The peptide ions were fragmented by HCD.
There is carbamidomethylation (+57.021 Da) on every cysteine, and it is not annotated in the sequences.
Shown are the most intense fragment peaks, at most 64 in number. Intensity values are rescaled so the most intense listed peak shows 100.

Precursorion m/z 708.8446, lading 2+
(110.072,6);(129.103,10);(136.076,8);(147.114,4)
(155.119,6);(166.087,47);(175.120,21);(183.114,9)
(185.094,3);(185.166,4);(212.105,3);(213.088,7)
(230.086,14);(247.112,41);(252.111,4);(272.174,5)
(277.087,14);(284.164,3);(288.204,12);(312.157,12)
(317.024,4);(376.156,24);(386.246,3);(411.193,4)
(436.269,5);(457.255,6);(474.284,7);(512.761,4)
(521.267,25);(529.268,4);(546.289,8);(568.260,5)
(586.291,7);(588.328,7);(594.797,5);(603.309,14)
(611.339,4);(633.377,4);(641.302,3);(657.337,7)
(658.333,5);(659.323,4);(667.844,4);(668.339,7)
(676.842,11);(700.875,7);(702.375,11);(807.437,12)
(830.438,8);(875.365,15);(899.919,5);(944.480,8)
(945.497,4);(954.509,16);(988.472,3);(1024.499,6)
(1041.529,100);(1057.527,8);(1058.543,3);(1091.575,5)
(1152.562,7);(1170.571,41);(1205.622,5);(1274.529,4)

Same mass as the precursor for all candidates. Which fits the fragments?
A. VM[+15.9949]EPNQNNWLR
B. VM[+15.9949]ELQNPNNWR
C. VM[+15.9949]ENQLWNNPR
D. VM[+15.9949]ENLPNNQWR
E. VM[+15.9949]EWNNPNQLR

A, VM[+15.9949]EPNQNNWLR.

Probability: 99%
Matched peaks:
- y1, 175.120
- y2, 288.204
- y3, 474.284
- y4, 588.328
- y5, 702.375
- y6, 830.438
- y7, 944.480
- y8, 1041.529
- y8^2+, 521.267
- y9, 1170.571
- b2, 247.112
- b3, 376.156
- y3-NH3, 457.255
- y8-NH3, 1024.499
- y9-H2O, 1152.562
- b2-CH4SO, 183.114
- b3-CH4SO, 312.157
- precursor-CH4SO^2+, 676.842
- int PN, 212.105
- int M[+15.9949]E, 277.087